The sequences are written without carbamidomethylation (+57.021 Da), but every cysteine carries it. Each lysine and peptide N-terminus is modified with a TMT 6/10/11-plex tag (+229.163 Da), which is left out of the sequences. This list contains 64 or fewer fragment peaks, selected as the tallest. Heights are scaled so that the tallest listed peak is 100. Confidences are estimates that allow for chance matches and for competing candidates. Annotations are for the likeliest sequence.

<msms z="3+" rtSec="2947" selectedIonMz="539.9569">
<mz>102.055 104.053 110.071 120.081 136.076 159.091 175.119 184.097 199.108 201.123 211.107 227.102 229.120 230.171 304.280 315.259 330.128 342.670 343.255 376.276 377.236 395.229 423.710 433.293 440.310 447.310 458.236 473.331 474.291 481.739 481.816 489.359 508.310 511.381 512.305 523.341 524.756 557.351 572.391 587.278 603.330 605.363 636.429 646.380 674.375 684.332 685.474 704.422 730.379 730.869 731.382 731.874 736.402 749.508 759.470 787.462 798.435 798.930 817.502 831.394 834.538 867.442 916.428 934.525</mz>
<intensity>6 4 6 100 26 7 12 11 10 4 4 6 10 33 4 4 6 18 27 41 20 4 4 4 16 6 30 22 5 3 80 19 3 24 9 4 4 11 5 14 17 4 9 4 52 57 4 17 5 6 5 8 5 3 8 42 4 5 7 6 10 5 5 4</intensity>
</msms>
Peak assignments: 175.119 = y1 +R; 458.236 = y4 +GPE; 587.278 = y5 +E; 684.332 = y6 +P; 342.670 = y6^2; 831.394 = y7 +F; 343.255 = b1 +L; 474.291 = b2 +M; 603.330 = b3 +E; 674.375 = b4 +A; 787.462 = b5 +L; 934.525 = b6 +F; 315.259 = a1; 646.380 = a4; 199.108 = int(PE-28); 227.102 = int(PE); 102.055 = immonium E; 104.053 = immonium M; 120.081 = immonium F; 230.171 = intact tag
ID: LMEALFPEGPER
Estimated confidence: very high, 99%
Not ruled out: -
Formula: C70[13C]4H117N16[15N]O21S
Calculated monoisotopic mass: 1616.8435 Da
Intensity explained: 49%
Cleavages seen: 9 of 11
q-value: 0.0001
Taxon: Rattus norvegicus
Order taken from the database: G9-E11

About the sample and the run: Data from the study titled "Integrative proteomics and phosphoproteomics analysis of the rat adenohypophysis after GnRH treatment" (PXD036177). Species: Rattus norvegicus. Proteins were digested with trypsin. Spectra were acquired by HCD fragmentation; the instrument was Q Exactive HF.